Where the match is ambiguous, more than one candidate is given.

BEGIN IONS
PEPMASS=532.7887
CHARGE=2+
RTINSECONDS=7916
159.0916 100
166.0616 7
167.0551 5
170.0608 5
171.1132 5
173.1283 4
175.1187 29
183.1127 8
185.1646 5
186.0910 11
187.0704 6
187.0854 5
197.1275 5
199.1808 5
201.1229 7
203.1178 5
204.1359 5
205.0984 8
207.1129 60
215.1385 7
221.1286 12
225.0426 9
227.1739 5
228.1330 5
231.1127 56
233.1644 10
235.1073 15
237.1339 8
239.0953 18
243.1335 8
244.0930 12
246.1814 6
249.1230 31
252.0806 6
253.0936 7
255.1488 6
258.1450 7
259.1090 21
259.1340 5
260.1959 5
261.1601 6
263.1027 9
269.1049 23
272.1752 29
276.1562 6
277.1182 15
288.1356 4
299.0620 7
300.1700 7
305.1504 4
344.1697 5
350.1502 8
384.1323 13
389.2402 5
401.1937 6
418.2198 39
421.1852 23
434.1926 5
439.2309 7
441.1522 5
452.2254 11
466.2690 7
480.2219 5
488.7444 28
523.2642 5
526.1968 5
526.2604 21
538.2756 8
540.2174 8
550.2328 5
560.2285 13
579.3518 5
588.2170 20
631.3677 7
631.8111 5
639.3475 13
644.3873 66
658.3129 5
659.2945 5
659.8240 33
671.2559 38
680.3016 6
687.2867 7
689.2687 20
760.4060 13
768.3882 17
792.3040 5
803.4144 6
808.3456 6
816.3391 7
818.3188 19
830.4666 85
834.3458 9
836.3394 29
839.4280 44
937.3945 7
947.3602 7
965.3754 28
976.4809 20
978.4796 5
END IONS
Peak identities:
  159.0916 W immonium
  175.1187 y1
  207.1129 a2
  235.1073 b2
  344.1697 y2-NH3
  401.1937 y3-NH3
  418.2198 y3
  421.1852 b3
  644.3873 y5
  830.4666 y6
Candidates:
- AYWIIGWR | highly likely, 95%
Modified residues: none | Formula: C54H73N13O10 | Calculated mass: 1063.5603 Da | Error: +2.4 ppm | Share of listed intensity explained: 30% | Cleavages seen: 4 of 7 | From protein: Processing protease (mpp, O67308) | Position in protein: 259-266 | Precursor neutral mass: 1063.563 Da | Order not fixed by the main ion series: A1-Y2, G6-W7

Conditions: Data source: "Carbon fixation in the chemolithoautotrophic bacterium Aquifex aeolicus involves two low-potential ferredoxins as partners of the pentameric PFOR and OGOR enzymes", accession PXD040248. The sample was sourced from Aquifex aeolicus. Experimental condition: strain: VF5; material: cells; medium: SME mineral medium with thiosulfate under H2/CO2; time: late exponential phase; extract: total protein extract (5% SDS), S-Trap digestion. Digest: trypsin. Fragmentation was carried out by HCD, with Q Exactive as the instrument.